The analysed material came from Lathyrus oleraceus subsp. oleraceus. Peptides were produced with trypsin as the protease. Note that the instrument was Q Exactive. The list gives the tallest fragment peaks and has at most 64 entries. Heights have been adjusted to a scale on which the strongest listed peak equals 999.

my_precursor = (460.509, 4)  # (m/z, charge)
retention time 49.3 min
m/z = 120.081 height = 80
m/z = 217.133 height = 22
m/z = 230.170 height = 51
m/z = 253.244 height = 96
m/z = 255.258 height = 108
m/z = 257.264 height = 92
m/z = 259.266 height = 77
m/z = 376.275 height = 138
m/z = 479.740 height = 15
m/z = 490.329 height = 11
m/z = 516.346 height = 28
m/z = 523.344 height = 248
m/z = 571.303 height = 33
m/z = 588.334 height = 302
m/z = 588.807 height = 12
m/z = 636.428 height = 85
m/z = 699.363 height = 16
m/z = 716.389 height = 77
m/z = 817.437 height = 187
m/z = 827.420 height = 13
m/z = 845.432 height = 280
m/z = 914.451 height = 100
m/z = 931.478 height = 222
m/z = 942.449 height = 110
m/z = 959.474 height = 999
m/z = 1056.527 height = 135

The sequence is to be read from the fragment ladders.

The precursor's neutral mass is 1838.007 Da, given m/z 460.509 and charge 4+.

y series, reading in from the C-terminus, initial value water plus a proton (19.018):
y1 376.275: +357.257 = K(+229.16)
y2 523.344: +147.069 = F
y3 636.428: +113.084 = L/I
MH+ exceeds the last y ion by 1202.59, corresponding to a gap, not read here

b series, N-terminal residue first, counted from a proton (1.007):
b 588.334: +587.327 = a gap, not read here
b 716.389: +128.055 = Q
b 845.432: +129.043 = E
b 959.474: +114.042 = N
b 1056.527: +97.053 = P

Joining the ladders at b 1056.527 and y 636.428: 147.07 = F

Result: <587.327>QENPFLFK(+229.16), incomplete where a mass is shown. L is written for L/I.

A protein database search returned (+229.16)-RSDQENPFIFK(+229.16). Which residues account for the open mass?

(+229.16)-RSD accounts for the 587.327 gap (calc. 587.323).
The whole peptide comes to 1838.009 Da, against 1838.007 measured.

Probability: 0.99
Peak labels: 120.081 imm. F, 230.170 whole tag, 376.275 y_1, 523.344 y_2, 571.303 b_3-NH3, 588.334 b_3, 636.428 y_3, 699.363 b_4-NH3, 716.389 b_4, 817.437 a_5, 827.420 b_5-H2O, 845.432 b_5, 931.478 a_6, 942.449 b_6-NH3, 959.474 b_6, 1056.527 b_7